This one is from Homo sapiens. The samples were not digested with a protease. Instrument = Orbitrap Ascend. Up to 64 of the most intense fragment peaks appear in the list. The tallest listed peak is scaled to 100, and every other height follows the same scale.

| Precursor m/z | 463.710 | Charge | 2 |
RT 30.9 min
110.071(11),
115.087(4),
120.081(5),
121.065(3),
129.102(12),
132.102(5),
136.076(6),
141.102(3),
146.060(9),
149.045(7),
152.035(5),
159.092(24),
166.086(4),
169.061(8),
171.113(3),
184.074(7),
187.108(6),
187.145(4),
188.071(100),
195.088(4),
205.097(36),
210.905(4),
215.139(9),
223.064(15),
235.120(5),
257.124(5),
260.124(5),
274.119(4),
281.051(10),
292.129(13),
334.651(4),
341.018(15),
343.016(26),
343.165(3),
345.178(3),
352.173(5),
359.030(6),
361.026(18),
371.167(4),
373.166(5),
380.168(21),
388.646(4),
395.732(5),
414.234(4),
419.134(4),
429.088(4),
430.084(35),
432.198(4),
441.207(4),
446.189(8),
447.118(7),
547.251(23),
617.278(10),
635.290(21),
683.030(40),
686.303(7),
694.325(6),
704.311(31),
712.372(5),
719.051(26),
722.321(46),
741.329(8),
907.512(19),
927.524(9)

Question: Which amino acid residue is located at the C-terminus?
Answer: W = tryptophan.

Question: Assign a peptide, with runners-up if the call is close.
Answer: GQGHPASSW
Confidence: firm, 99%

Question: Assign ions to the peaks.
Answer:
m/z 110.071: Imm-H
m/z 159.092: Imm-W
m/z 169.061: b2-NH3
m/z 205.097: y1
m/z 274.119: y2-H2O
m/z 292.129: y2
m/z 352.173: a4
m/z 371.167: y7 2+
m/z 380.168: b4
m/z 547.251: y5
m/z 617.278: b7-H2O
m/z 635.290: b7
m/z 694.325: a8
m/z 704.311: b8-H2O
m/z 722.321: b8
m/z 741.329: y7

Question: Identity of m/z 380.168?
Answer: Ion: b4. m/z: 380.168. Corresponds to the first 4 residues (GQGH), charge 1+.

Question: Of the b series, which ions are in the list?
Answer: b4, b7 and b8.